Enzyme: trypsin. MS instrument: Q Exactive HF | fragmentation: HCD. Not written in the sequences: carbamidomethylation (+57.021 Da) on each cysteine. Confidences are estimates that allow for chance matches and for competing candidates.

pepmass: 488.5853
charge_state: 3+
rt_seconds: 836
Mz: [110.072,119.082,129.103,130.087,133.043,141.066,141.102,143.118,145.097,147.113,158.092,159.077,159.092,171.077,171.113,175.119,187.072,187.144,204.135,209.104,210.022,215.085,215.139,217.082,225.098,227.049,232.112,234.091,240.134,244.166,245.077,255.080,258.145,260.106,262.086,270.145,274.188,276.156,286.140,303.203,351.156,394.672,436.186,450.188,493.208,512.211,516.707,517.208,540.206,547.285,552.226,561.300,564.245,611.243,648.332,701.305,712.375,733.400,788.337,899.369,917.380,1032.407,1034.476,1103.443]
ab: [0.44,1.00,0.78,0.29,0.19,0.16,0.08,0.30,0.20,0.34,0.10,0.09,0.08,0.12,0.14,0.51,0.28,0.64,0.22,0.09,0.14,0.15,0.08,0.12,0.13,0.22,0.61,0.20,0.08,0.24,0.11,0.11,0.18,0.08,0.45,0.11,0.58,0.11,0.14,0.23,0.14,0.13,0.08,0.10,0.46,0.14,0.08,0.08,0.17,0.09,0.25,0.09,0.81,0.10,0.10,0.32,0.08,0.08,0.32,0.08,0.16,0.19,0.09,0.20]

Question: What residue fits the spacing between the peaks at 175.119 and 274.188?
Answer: Subtraction gives 99.069, which matches the residue mass of valine (V) (99.068).

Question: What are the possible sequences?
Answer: TLSKEQETASDVR
Confidence: 0.99

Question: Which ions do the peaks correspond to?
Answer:
158.092  y1-NH3
175.119  y1
187.144  a2
215.139  b2
274.188  y2
547.285  y5
648.332  y6
1034.476  y9
Another precursor seems to contribute: TCVADESHAGCEK (3+, m/z 488.54): y1 147.113, b2 262.086, y2 276.156, y3 436.186, y4 493.208, y5 564.245, y6 701.305, y7 788.337, y8 917.380, y9 1032.407, y10 1103.443